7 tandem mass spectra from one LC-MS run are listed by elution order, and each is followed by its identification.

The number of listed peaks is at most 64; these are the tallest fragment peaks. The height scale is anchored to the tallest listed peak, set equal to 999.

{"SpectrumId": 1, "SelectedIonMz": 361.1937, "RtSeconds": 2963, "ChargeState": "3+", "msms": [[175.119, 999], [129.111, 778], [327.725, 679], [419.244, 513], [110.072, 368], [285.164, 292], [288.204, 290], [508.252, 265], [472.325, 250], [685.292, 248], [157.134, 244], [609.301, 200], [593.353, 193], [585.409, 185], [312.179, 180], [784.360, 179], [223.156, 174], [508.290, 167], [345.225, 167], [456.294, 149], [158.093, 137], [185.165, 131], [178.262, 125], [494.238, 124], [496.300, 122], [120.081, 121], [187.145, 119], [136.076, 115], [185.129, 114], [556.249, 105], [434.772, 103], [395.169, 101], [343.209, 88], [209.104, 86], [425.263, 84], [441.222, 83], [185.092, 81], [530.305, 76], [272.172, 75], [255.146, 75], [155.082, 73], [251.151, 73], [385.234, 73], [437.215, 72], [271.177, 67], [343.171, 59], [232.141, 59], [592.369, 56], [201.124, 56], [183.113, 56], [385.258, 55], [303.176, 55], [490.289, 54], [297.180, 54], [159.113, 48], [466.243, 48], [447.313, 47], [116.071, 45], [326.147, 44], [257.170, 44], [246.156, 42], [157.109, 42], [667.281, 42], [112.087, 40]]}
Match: HAGEVMLAPR via the M+1 peak (very strong)
Ion assignments:
| m/z | ion |
|---|---|
| 175.119 | y_1 |
| 272.172 | y_2 |
| 343.209 | y_3 |
| 456.294 | y_4 |
| 209.104 | b_2 |
| 395.169 | b_4 |
| 494.238 | b_5 |
| 157.109 | y_1-18 |
| 158.093 | y_1-17 |
| 255.146 | y_2-17 |
| 466.243 | a_5 |
| 110.072 | imm. H |
| 112.087 | imm. R-17 |

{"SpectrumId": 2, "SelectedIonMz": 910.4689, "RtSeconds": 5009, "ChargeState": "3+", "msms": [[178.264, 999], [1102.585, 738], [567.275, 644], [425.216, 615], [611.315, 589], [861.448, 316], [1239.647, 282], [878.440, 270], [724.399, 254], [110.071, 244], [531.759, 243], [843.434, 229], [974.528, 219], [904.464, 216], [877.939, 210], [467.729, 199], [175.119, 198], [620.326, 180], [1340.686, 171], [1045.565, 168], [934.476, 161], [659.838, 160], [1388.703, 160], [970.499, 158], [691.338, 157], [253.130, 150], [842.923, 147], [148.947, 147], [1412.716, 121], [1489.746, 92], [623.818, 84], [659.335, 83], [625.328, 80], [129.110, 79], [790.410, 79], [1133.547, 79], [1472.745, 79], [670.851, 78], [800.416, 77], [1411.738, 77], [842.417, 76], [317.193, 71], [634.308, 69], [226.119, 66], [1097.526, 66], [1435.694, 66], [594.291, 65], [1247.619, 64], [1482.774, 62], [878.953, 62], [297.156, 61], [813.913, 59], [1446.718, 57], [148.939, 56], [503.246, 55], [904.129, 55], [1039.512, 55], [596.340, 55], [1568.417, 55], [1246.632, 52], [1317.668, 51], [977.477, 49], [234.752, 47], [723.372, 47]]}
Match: RPQHDSAAAAGALAATHGAIAVTSGEAAR via the M+1 peak (very strong)
Ion assignments:
| m/z | ion |
|---|---|
| 175.119 | y_1 |
| 317.193 | y_3 |
| 691.338 | y_7 |
| 790.410 | y_8 |
| 861.448 | y_9 |
| 974.528 | y_10 |
| 1045.565 | y_11 |
| 1102.585 | y_12 |
| 1239.647 | y_13 |
| 620.326 | y_13^2 |
| 1340.686 | y_14 |
| 670.851 | y_14^2 |
| 1411.738 | y_15 |
| 1482.774 | y_16 |
| 634.308 | b_5 |
| 467.729 | b_9^2 |
| 503.246 | b_10^2 |
| 531.759 | b_11^2 |
| 1133.547 | b_12 |
| 567.275 | b_12^2 |
| 1246.632 | b_13 |
| 623.818 | b_13^2 |
| 1317.668 | b_14 |
| 659.335 | b_14^2 |
| 1388.703 | b_15 |
| 1489.746 | b_16 |
| 813.913 | b_17^2 |
| 842.417 | b_18^2 |
| 877.939 | b_19^2 |
| 934.476 | b_20^2 |
| 843.434 | y_9-18 |
| 611.315 | y_13-18^2 |
| 904.129 | p-18^3 |
| 904.464 | p-17^3 |
| 226.119 | internal-PQ |
| 110.071 | imm. H |
| 659.838 | b_14^2 M+1 |
| 842.923 | b_18^2 M+1 |
| 878.440 | b_19^2 M+1 |

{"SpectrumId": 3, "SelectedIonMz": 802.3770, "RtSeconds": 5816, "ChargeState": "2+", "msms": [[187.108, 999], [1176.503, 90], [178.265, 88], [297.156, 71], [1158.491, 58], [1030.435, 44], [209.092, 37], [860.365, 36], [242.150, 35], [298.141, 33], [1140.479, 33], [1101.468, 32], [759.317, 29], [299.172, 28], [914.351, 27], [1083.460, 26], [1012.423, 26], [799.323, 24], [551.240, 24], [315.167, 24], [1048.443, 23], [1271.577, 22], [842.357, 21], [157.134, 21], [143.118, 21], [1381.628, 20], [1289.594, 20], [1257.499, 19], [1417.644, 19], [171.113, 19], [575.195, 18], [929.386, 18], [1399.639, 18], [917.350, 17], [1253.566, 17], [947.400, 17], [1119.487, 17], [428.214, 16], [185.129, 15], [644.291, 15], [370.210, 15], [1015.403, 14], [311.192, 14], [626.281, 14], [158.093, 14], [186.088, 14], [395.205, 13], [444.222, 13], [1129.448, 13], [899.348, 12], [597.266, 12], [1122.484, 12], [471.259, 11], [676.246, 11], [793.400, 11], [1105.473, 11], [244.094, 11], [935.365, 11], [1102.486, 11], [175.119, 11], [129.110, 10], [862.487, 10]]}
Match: ALGGESEDTSTAGLQPA (very strong)
Ion assignments:
| m/z | ion |
|---|---|
| 187.108 | y_2 |
| 315.167 | y_3 |
| 185.129 | b_2 |
| 242.150 | b_3 |
| 299.172 | b_4 |
| 428.214 | b_5 |
| 644.291 | b_7 |
| 759.317 | b_8 |
| 860.365 | b_9 |
| 947.400 | b_10 |
| 1048.443 | b_11 |
| 1119.487 | b_12 |
| 1176.503 | b_13 |
| 1289.594 | b_14 |
| 1417.644 | b_15 |
| 297.156 | y_3-18 |
| 298.141 | y_3-17 |
| 626.281 | b_7-18 |
| 842.357 | b_9-18 |
| 929.386 | b_10-18 |
| 1030.435 | b_11-18 |
| 1101.468 | b_12-18 |
| 1158.491 | b_13-18 |
| 1271.577 | b_14-18 |
| 1399.639 | b_15-18 |
| 157.134 | a_2 |
| 143.118 | internal-LG-28 |
| 171.113 | internal-LG |
| 244.094 | internal-GGE |
| 370.210 | internal-AGLQ |

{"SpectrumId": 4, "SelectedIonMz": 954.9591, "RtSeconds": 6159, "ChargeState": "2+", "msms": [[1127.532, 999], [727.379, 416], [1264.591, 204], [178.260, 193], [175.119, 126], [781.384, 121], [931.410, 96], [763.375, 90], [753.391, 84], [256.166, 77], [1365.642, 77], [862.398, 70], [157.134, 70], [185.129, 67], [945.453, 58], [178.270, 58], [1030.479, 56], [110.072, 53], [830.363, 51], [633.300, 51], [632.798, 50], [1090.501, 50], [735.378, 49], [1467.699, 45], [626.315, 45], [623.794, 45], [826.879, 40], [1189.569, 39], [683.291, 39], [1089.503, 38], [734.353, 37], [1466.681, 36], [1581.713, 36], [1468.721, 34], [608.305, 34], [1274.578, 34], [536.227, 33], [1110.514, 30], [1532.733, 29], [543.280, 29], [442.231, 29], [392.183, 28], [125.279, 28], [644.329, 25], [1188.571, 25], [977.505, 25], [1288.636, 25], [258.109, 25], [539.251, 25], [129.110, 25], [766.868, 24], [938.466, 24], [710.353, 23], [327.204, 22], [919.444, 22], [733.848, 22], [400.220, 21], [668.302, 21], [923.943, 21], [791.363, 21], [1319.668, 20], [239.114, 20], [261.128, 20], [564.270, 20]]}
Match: AIAADTTHPVTFFC[Carbamidomethyl]GGSR via the M+1 peak (very strong)
Ion assignments:
| m/z | ion |
|---|---|
| 175.119 | y_1 |
| 536.227 | y_5 |
| 683.291 | y_6 |
| 830.363 | y_7 |
| 931.410 | y_8 |
| 1030.479 | y_9 |
| 1127.532 | y_10 |
| 564.270 | y_10^2 |
| 1264.591 | y_11 |
| 632.798 | y_11^2 |
| 1365.642 | y_12 |
| 1466.681 | y_13 |
| 733.848 | y_13^2 |
| 1581.713 | y_14 |
| 791.363 | y_14^2 |
| 826.879 | y_15^2 |
| 862.398 | y_16^2 |
| 185.129 | b_2 |
| 256.166 | b_3 |
| 327.204 | b_4 |
| 442.231 | b_5 |
| 543.280 | b_6 |
| 644.329 | b_7 |
| 781.384 | b_8 |
| 977.505 | b_10 |
| 1532.733 | b_14 |
| 766.868 | b_14^2 |
| 1110.514 | y_10-17 |
| 623.794 | y_11-18^2 |
| 626.315 | b_7-18 |
| 763.375 | b_8-18 |
| 157.134 | a_2 |
| 753.391 | a_8 |
| 945.453 | p-18^2 |
| 239.114 | internal-TH |
| 258.109 | internal-AAD |
| 110.072 | imm. H |
| 633.300 | y_11^2 M+1 |
| 734.353 | y_13^2 M+1 |

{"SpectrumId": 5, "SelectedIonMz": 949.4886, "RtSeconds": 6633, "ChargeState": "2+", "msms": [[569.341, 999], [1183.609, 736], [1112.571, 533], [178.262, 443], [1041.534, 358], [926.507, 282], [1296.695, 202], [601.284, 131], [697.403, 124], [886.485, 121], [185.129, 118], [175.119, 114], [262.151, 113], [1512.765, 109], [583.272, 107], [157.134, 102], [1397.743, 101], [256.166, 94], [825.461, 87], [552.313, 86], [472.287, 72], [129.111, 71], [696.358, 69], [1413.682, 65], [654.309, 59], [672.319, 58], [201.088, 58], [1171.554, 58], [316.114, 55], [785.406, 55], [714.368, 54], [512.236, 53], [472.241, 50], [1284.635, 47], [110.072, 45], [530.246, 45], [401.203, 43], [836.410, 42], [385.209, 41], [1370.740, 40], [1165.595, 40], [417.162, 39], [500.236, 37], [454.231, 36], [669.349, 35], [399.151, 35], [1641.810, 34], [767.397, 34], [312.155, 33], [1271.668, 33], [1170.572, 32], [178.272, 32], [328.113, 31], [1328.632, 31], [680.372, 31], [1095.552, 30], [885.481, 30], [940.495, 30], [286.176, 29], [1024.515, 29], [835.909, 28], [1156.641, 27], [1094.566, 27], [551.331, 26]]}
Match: ALAEDTLAADTQQPPLSR via the M+1 peak (very strong)
Ion assignments:
| m/z | ion |
|---|---|
| 175.119 | y_1 |
| 262.151 | y_2 |
| 472.287 | y_4 |
| 569.341 | y_5 |
| 697.403 | y_6 |
| 825.461 | y_7 |
| 926.507 | y_8 |
| 1041.534 | y_9 |
| 1112.571 | y_10 |
| 1183.609 | y_11 |
| 1296.695 | y_12 |
| 1397.743 | y_13 |
| 1512.765 | y_14 |
| 1641.810 | y_15 |
| 185.129 | b_2 |
| 256.166 | b_3 |
| 385.209 | b_4 |
| 500.236 | b_5 |
| 601.284 | b_6 |
| 714.368 | b_7 |
| 785.406 | b_8 |
| 1328.632 | b_13 |
| 551.331 | y_5-18 |
| 552.313 | y_5-17 |
| 680.372 | y_6-17 |
| 1024.515 | y_9-17 |
| 1094.566 | y_10-18 |
| 1095.552 | y_10-17 |
| 1165.595 | y_11-18 |
| 583.272 | b_6-18 |
| 696.358 | b_7-18 |
| 767.397 | b_8-18 |
| 157.134 | a_2 |
| 472.241 | a_5 |
| 201.088 | internal-AE |
| 286.176 | internal-TLA |
| 316.114 | internal-AED |
| 401.203 | internal-DTLA |
| 417.162 | internal-AEDT |

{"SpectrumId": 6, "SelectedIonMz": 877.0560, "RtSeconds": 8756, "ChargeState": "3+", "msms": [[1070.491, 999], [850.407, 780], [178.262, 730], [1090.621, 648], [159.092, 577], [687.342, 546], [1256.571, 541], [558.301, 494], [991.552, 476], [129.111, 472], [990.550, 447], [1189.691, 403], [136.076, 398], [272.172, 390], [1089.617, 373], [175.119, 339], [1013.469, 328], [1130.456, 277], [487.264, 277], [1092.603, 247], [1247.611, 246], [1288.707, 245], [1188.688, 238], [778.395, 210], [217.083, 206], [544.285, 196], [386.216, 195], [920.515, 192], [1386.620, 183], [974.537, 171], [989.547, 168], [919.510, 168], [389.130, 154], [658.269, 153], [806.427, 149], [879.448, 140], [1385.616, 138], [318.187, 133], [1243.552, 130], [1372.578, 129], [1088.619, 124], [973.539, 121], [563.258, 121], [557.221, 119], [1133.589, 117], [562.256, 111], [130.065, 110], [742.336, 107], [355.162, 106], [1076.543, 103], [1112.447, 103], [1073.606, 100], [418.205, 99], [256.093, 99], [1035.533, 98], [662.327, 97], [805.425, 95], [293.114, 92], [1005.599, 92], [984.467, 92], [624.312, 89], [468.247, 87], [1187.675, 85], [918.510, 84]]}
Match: DTGDPATTEGGQIEWGYYEATNPR via the M+1 peak (very strong)
Ion assignments:
| m/z | ion |
|---|---|
| 175.119 | y_1 |
| 272.172 | y_2 |
| 386.216 | y_3 |
| 487.264 | y_4 |
| 558.301 | y_5 |
| 687.342 | y_6 |
| 850.407 | y_7 |
| 1013.469 | y_8 |
| 1070.491 | y_9 |
| 1256.571 | y_10 |
| 1385.616 | y_11 |
| 217.083 | b_2 |
| 389.130 | b_4 |
| 557.221 | b_6 |
| 658.269 | b_7 |
| 1130.456 | b_12 |
| 1243.552 | b_13 |
| 1372.578 | b_14 |
| 256.093 | b_3-18 |
| 1112.447 | b_12-18 |
| 293.114 | internal-YE |
| 136.076 | imm. Y |
| 159.092 | imm. W |
| 1386.620 | y_11 M+1 |

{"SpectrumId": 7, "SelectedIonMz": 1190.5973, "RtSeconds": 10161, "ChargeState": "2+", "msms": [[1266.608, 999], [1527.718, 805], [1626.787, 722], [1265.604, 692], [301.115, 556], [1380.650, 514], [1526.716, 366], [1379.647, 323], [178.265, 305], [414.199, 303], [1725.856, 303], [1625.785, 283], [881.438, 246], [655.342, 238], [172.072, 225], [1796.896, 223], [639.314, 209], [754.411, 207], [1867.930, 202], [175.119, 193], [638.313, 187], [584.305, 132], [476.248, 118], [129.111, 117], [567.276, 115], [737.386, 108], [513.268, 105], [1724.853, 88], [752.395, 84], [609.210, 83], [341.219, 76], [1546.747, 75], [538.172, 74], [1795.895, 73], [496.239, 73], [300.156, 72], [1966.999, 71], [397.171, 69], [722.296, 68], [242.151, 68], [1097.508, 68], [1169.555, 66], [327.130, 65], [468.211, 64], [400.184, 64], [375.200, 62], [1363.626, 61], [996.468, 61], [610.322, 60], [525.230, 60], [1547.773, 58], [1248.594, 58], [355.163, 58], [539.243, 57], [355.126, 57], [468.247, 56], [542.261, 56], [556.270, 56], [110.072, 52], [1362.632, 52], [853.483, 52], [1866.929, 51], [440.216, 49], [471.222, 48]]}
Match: NGEIVAAVVFNPATDELYTAER via the M+1 peak (very strong)
Ion assignments:
| m/z | ion |
|---|---|
| 175.119 | y_1 |
| 375.200 | y_3 |
| 476.248 | y_4 |
| 639.314 | y_5 |
| 752.395 | y_6 |
| 881.438 | y_7 |
| 996.468 | y_8 |
| 1097.508 | y_9 |
| 1265.604 | y_11 |
| 1379.647 | y_12 |
| 1526.716 | y_13 |
| 1625.785 | y_14 |
| 1724.853 | y_15 |
| 1795.895 | y_16 |
| 1866.929 | y_17 |
| 172.072 | b_2 |
| 301.115 | b_3 |
| 414.199 | b_4 |
| 513.268 | b_5 |
| 584.305 | b_6 |
| 655.342 | b_7 |
| 754.411 | b_8 |
| 853.483 | b_9 |
| 1362.632 | y_12-17 |
| 397.171 | b_4-17 |
| 496.239 | b_5-17 |
| 567.276 | b_6-17 |
| 638.313 | b_7-17 |
| 737.386 | b_8-17 |
| 242.151 | internal-VAA |
| 300.156 | internal-GEI |
| 341.219 | internal-VAAV |
| 1266.608 | y_11 M+1 |
| 1363.626 | y_12-17 M+1 |
| 1380.650 | y_12 M+1 |
| 1527.718 | y_13 M+1 |
| 1626.787 | y_14 M+1 |
| 1725.856 | y_15 M+1 |
| 1796.896 | y_16 M+1 |
| 1867.930 | y_17 M+1 |

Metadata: The analysed material came from Rhizobium etli CFN 42. Conditions of this sample: strain: CFN42; material: free-living cells; setting: free-living culture; time: 6 h growth; medium: minimal medium with ammonium chloride and succinate. The digestion used trypsin. Note that the data were acquired on LTQ with HCD fragmentation.